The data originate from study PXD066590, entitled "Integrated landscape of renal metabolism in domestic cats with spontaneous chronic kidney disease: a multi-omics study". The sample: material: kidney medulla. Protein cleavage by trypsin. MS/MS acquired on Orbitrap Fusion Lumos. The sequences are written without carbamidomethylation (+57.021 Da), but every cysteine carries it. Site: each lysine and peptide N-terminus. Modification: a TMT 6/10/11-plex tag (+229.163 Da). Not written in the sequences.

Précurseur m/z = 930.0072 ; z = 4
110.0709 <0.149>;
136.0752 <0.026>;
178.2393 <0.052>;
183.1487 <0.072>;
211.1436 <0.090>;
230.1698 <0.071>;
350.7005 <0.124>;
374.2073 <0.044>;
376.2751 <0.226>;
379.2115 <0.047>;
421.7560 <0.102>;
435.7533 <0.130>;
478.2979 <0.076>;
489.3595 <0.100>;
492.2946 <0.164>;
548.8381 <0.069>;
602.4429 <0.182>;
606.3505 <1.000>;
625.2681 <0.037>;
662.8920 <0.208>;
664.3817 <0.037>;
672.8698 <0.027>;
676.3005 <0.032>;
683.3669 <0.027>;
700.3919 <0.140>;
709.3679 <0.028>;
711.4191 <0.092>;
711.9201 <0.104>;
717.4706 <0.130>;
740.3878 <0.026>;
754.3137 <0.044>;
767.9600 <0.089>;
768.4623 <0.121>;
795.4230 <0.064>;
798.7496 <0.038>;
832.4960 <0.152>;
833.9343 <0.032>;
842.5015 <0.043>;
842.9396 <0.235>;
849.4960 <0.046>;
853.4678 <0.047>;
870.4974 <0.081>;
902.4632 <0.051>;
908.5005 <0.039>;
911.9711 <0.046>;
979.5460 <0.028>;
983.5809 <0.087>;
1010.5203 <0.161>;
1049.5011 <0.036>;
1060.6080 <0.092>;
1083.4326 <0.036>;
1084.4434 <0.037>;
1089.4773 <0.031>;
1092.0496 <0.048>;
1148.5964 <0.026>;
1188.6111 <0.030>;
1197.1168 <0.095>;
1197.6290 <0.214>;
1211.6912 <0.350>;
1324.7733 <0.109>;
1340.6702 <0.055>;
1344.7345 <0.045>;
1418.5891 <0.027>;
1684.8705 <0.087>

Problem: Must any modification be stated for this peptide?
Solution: Modifications to report: none.

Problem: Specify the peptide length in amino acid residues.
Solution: A total of 28 residues.

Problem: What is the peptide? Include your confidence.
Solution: RAQDGIILDLPLYPTHPQDFHEVDDLIK
Chance of being right: 0.99

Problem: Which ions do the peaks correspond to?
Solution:
m/z 606.3505: b9++
m/z 1211.6912: b9+
m/z 842.9396: y12++
m/z 376.2751: y1+
m/z 1197.6290: y18++ isotope
m/z 662.8920: b10++
m/z 602.4429: y3+
m/z 492.2946: b7++
m/z 1010.5203: y15++
m/z 832.4960: y5+
m/z 110.0709: H immonium
m/z 700.3919: b4+
m/z 717.4706: y4+
m/z 435.7533: b6++
m/z 350.7005: b4++
m/z 768.4623: b12++ isotope
m/z 1324.7733: b10+
m/z 711.9201: b11++ isotope
m/z 489.3595: y2+
m/z 1197.1168: y18++
m/z 711.4191: b11++
m/z 1060.6080: y7+
m/z 211.1436: internal-LP
m/z 767.9600: b12++
m/z 1684.8705: y12+
m/z 983.5809: b7+
m/z 870.4974: b6+
m/z 183.1487: internal-LP-CO
m/z 230.1698: intact tag
m/z 548.8381: b8++
m/z 902.4632: y13-H2O++
m/z 1092.0496: y16++
m/z 853.4678: b6-NH3+
m/z 379.2115: b5++
m/z 849.4960: b13++
m/z 1344.7345: y9+
m/z 374.2073: internal-PLY
m/z 754.3137: internal-PQDFHE
m/z 842.5015: a6+
m/z 625.2681: internal-PQDFH
m/z 833.9343: y12-H2O++
m/z 676.3005: internal-PTHPQD
m/z 1188.6111: y18-NH3++
m/z 709.3679: internal-PLYPTH
m/z 672.8698: y9++
m/z 683.3669: b4-NH3+
m/z 136.0752: Y immonium
m/z 1148.5964: y17++
m/z 740.3878: b5-NH3+